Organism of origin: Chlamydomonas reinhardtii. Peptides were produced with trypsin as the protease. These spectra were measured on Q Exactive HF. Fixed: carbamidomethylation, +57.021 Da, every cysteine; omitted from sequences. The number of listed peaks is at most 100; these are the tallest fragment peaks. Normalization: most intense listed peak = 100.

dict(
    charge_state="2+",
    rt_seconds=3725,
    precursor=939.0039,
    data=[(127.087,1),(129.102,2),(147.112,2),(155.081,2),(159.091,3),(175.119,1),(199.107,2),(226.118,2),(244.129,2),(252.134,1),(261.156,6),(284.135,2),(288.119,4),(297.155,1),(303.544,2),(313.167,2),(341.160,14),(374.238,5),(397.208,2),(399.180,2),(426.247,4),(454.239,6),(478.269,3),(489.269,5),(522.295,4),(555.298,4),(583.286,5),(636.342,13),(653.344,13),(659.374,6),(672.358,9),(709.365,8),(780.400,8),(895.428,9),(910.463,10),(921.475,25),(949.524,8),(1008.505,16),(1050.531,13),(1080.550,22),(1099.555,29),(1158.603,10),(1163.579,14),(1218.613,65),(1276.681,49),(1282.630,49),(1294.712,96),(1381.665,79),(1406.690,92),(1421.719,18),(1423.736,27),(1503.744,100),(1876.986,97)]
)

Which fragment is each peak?
147.112	y1
261.156	y2
374.238	y3
489.269	y4
659.374	y6
1294.712	y12
1423.736	y13
155.081	b2
341.160	b3
454.239	b4
583.286	b5
949.524	b8
1218.613	b11
1503.744	b14
129.102	y1-H2O
244.129	y2-NH3
910.463	y9-H2O
1276.681	y12-H2O
127.087	a2
313.167	a3
426.247	a4
1876.986	p
636.342	int. PLRGPN(+0.98)
159.091	Imm-W

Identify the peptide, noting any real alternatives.
GPWLEPLRGPN(+0.98)GLDLNK
Confidence: secure, 98%

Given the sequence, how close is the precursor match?
Computed m/z 938.9994, giving +4.8 ppm error.

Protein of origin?
Photosystem II CP43 reaction center protein (psbC, P10898), residues 351 to 367.

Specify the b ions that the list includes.
b2, b3, b4, b5, b8, b11 and b14.